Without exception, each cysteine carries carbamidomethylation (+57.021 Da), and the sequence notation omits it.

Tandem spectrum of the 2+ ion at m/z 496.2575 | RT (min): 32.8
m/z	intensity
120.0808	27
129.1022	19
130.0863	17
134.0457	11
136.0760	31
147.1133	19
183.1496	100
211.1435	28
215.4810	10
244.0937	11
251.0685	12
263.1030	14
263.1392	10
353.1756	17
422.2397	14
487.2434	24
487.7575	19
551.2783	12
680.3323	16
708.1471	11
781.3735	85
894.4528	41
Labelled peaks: 147.11 is y1 | 422.24 is y3 | 551.28 is y4 | 680.33 is y5 | 781.37 is y6 | 894.45 is y7 | 211.14 is b2 | 129.10 is y1-H2O | 130.09 is y1-NH3 | 183.15 is a2 | 487.24 is parent-H2O++ | 120.08 is F immonium
Best match: PLTEEQFK
Match confidence: 99%
Modified residues: none | Calculated mass: 990.5022 Da | Backbone bonds with an ion: 6 of 7 | Organism: Aspergillus oryzae | Neutral mass: 990.500 Da

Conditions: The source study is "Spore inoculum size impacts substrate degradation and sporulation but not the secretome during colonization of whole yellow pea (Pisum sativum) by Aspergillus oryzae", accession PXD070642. Organisms in this study: Lathyrus oleraceus and Aspergillus oryzae RIB40. Sample details: material: aqueous extract of colonized pea; time: 7 days; medium: whole yellow pea (solid-state fermentation). The digest was prepared with trypsin. MS used: Orbitrap Exploris 480.